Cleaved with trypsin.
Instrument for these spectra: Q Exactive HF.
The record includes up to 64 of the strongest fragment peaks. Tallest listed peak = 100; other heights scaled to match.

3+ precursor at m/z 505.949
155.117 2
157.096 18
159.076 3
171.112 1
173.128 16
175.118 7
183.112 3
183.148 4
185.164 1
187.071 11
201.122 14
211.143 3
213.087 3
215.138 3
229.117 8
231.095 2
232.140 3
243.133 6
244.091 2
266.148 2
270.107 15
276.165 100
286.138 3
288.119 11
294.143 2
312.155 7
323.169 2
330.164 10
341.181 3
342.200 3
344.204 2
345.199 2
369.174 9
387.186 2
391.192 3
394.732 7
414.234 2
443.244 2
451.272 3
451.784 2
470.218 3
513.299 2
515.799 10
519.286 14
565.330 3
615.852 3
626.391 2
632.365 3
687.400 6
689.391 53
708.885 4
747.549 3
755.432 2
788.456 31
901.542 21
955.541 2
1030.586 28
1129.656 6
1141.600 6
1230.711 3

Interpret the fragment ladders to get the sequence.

For the precursor at m/z 505.949 in charge state 3+, the neutral mass is 1514.825 Da.

The y ladder begins at 19.018 (water plus a proton) and is read from the C-terminus:
y1 175.118: +156.100 = R
y2 276.165: +101.047 = T
y3 391.192: +115.027 = D
y4 519.286: +128.094 = K
y5 632.365: +113.079 = L/I
y6 689.391: +57.026 = G
y7 788.456: +99.065 = V
y8 901.542: +113.086 = L/I
y9 1030.586: +129.044 = E
y10 1129.656: +99.070 = V
y11 1230.711: +101.055 = T
Step from the last y ion to MH+: 285.12 = a gap, not read here

The b series goes from the N-terminus, and its starting value is a proton (1.007):
b? 157.096: +156.089 = a gap consistent with R, or G + V
b? 286.138: +129.042 = E
b? 387.186: +101.048 = T

Together the steps give [gap 156.089]ETVELVGLKDTR, with each open stretch written as its mass. L stands for leucine or isoleucine, which have the same mass.

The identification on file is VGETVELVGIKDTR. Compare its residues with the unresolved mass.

156.089: VG, 156.090 by calculation
The peptide's calculated mass is 1514.830 Da.

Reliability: very high
Matched peaks:
mz,ion
157.096,b2
159.076,int GE-CO
171.112,int GI
173.128,int TV-CO
175.118,y1
183.112,int TV-H2O
187.071,int GE
201.122,int TV
213.087,int ET-H2O
215.138,int EL-CO
229.117,int VE
231.095,int ET
243.133,int EL
270.107,int GET-H2O
276.165,y2
286.138,b3
288.119,int GET
312.155,int ETV-H2O
330.164,int ETV
342.200,int VEL
345.199,y6^2+
369.174,b4-H2O
387.186,b4
391.192,y3
394.732,y7^2+
414.234,int GIKD
443.244,int TVEL
451.272,y8^2+
515.799,y9^2+
519.286,y4
565.330,y10^2+
615.852,y11^2+
632.365,y5
689.391,y6
708.885,y13^2+
788.456,y7
901.542,y8
1030.586,y9
1129.656,y10
1230.711,y11